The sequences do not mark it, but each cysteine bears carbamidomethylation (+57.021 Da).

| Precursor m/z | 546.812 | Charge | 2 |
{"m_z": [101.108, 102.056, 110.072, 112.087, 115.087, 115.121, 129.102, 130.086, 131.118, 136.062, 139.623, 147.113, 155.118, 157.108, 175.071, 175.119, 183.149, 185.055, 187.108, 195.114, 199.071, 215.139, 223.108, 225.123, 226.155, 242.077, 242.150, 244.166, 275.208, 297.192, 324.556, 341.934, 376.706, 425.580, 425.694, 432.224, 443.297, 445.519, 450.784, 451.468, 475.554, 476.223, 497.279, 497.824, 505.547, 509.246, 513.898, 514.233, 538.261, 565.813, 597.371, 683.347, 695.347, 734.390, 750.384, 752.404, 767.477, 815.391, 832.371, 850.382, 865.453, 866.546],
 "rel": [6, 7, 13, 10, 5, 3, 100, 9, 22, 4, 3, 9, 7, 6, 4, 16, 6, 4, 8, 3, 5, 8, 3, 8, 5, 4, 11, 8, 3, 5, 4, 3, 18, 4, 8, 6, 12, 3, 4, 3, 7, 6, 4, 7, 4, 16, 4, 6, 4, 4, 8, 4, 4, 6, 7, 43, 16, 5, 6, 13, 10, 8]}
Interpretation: none found

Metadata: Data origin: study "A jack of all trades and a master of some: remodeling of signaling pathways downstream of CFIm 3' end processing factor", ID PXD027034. Organism(s): Homo sapiens. The sample: material: cultured cells (cell line). What were the spectra measured on? Q Exactive HF.